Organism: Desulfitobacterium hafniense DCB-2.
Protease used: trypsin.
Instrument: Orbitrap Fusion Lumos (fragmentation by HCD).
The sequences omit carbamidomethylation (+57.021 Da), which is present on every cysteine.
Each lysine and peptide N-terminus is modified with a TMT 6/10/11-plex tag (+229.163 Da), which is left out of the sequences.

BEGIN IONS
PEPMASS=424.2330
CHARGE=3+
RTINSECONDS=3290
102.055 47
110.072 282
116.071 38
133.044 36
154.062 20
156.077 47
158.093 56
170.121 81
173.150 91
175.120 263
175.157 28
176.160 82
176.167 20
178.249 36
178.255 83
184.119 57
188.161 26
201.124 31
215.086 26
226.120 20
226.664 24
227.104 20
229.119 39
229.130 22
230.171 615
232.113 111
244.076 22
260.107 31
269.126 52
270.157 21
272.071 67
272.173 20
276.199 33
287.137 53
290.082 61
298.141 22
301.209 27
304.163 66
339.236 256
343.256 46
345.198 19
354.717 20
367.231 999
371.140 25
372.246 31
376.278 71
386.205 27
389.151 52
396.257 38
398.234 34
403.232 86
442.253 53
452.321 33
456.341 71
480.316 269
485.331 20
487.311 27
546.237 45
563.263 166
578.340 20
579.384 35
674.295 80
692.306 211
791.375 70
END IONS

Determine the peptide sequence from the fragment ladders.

The precursor at m/z 424.2330 with charge 3+ has a neutral mass of 1269.677 Da.

y ladder (C-terminus first), start = water + proton (19.018):
y1 175.120: +156.102 = R
y2 304.163: +129.043 = possibly E
y3 403.232: +99.069 = V
y4 563.263: +160.031 = C(+57.02)
y5 692.306: +129.043 = E
y6 791.375: +99.069 = V
From the final y ion to the whole peptide (MH+): 479.31 = a gap that fits H + L/I, after taking off the terminal +229.16 (order open)

Take a proton (1.007) as the start and read the b series from the N-terminus:
b1 367.231: +366.224 = H with the terminal +229.16
b2 480.316: +113.085 = L/I
b3 579.384: +99.068 = V

Putting the steps together: HLVECV(129.043 Da)R. This is not a full sequence. L stands for leucine or isoleucine, which have the same mass.

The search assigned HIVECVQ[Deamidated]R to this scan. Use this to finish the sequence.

129.043 Da is Q[Deamidated], whose residues add up to 129.043.
The whole peptide comes to 1269.670 Da, against 1269.677 measured.

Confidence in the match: 0.99
Identified fragments:
immonium E	102.055
immonium H	110.072
immonium C(cam)	133.044
y1-NH3	158.093
y1	175.120
b1 2+	184.119
internal VE-CO	201.124
internal VE	229.119
cleaved tag	230.171
internal CV-CO	232.113
internal CV	260.107
internal EC-H2O	272.071
y2-NH3	287.137
internal EC	290.082
y2	304.163
a1	339.236
b4 2+	354.717
b1	367.231
internal VEC-H2O	371.140
y3-NH3	386.205
internal VEC	389.151
y3	403.232
a2	452.321
b2	480.316
y4-NH3	546.237
y4	563.263
b3	579.384
y5-H2O	674.295
y5	692.306
y6	791.375